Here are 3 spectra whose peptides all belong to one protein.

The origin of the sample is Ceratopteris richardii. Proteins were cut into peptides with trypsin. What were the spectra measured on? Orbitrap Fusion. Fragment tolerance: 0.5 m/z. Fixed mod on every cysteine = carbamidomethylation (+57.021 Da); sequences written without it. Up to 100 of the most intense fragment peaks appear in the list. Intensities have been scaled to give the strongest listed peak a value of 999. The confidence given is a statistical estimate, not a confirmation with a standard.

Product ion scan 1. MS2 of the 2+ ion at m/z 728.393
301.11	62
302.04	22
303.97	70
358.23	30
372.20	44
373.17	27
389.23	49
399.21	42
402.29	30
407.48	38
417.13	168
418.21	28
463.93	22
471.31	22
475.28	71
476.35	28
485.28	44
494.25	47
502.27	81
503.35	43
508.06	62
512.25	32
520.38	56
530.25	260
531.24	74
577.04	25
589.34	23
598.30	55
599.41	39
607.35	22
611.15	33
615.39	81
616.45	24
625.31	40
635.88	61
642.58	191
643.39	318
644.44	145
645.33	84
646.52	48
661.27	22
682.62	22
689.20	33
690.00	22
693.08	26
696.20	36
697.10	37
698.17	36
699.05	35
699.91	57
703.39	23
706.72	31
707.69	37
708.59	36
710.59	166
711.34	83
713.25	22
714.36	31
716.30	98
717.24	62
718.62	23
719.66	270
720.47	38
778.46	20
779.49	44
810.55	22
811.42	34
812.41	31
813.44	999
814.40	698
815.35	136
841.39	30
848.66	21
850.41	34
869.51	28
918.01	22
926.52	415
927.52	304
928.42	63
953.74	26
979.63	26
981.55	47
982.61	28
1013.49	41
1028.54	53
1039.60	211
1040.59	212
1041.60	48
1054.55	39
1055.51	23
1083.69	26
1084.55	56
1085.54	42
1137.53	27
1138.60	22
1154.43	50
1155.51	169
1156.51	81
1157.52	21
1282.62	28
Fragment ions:
389.23	a_4
399.21	b_4-H2O
417.13	b_4
418.21	b_4 iso1
475.28	y_3
476.35	y_3 iso1
502.27	a_5
512.25	b_5-H2O
530.25	b_5
531.24	b_5 iso1
615.39	a_6
625.31	b_6-H2O
642.58	y_11++
643.39	b_6
644.44	b_6 iso1
645.33	y_5
716.30	y_6
719.66	precursor-H2O++
811.42	b_8
813.44	y_7
850.41	b_9-H2O
926.52	y_8
927.52	y_8 iso1
981.55	b_10
982.61	b_10 iso1
1039.60	y_9
Best match: GDMIILPAGIYHR, 99%

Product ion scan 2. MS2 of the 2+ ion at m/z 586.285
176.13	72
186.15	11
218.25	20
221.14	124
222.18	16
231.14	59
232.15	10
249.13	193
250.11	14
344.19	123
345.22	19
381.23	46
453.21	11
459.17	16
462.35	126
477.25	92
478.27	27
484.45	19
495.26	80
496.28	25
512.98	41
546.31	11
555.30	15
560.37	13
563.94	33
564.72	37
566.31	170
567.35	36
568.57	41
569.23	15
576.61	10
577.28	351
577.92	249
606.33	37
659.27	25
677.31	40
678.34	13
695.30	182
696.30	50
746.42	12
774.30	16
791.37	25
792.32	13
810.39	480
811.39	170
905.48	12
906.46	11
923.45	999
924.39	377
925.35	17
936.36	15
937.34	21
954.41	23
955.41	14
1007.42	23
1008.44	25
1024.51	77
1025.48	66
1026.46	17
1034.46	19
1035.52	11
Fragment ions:
218.25	y_2
221.14	a_2
231.14	b_2-H2O
249.13	b_2
344.19	b_3-H2O
381.23	y_3
462.35	y_8++
477.25	b_4
495.26	y_4
496.28	y_4 iso1
512.98	y_9++
566.31	y_5
567.35	y_5 iso1
577.28	precursor-H2O++
606.33	b_5
659.27	b_6-H2O
695.30	y_6
696.30	y_6 iso1
791.37	b_7
810.39	y_7
811.39	y_7 iso1
923.45	y_8
924.39	y_8 iso1
937.34	b_8-NH3
954.41	b_8
955.41	b_8 iso1
1008.44	b_9-NH3
1024.51	y_9
1025.48	b_9
1026.46	b_9 iso1
Best match: FTLDEANYAK, 99%

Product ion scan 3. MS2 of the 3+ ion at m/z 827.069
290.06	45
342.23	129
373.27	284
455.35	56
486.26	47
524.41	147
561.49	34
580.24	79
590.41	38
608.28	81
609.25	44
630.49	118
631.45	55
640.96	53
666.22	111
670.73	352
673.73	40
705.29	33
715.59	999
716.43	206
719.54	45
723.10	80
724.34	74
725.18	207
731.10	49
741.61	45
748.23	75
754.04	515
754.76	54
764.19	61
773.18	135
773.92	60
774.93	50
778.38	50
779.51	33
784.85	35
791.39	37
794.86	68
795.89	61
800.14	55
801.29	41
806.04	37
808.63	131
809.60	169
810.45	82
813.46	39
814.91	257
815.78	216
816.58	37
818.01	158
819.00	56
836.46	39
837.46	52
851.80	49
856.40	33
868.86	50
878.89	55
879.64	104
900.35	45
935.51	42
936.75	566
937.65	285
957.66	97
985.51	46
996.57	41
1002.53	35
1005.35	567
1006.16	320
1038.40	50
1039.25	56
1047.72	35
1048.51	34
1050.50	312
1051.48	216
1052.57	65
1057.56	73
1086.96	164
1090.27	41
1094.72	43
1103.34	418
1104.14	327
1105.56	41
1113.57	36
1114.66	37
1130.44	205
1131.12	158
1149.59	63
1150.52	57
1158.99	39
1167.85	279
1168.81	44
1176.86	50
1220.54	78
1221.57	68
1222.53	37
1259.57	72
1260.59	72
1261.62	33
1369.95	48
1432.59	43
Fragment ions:
524.41	y_8++ or b_14-H2O+++
608.28	b_5
630.49	y_10++
666.22	y_11++
670.73	y_17+++
705.29	b_6-H2O
715.59	y_12++
754.04	y_19+++
773.18	y_13++
778.38	y_6
779.51	y_6 iso1
794.86	b_14++
836.46	b_7
935.51	b_8
936.75	y_16++
1005.35	y_17++
1050.50	b_9
1051.48	b_9 iso1
1086.96	y_18++
1103.34	b_19++
1130.44	y_19++
1149.59	b_10
1150.52	b_10 iso1
1220.54	b_11
1221.57	b_11 iso1
1259.57	y_10
1432.59	b_13
Best match: GYSYHDIVDVAPDRLPNYEQK, 99%

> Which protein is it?
Acireductone dioxygenase (KP509_16G065600, A0A8T2T361).

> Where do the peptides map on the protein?
GYSYHDIVDVAPDRLPNYEQK (79-99), GDMIILPAGIYHR (141-153), FTLDEANYAK (154-163).

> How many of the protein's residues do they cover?
44 of 205 residues (21%).